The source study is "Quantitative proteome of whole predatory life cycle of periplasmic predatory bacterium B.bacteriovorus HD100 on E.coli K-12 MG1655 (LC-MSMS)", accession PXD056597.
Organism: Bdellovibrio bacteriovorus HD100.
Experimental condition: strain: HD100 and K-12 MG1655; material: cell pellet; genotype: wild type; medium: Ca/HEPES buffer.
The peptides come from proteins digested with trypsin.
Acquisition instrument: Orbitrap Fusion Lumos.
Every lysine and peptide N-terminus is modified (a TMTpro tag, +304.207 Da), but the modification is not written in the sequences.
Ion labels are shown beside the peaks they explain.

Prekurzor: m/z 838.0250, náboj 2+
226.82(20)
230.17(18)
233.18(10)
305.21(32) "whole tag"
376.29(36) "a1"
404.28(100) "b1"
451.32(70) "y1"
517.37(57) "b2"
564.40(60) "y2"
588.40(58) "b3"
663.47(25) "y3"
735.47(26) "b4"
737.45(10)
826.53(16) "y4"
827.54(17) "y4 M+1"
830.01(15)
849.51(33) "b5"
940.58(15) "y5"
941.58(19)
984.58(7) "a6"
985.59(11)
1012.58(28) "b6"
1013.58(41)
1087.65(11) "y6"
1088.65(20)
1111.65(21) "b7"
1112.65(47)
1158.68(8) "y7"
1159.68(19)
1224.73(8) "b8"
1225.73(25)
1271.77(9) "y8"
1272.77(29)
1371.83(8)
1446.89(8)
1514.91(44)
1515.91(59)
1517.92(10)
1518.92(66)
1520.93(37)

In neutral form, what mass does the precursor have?
The calculation (m/z − 1.00728) × 2 returns 1674.035 Da.

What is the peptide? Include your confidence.
VLAFNYVLK (confidence 99%)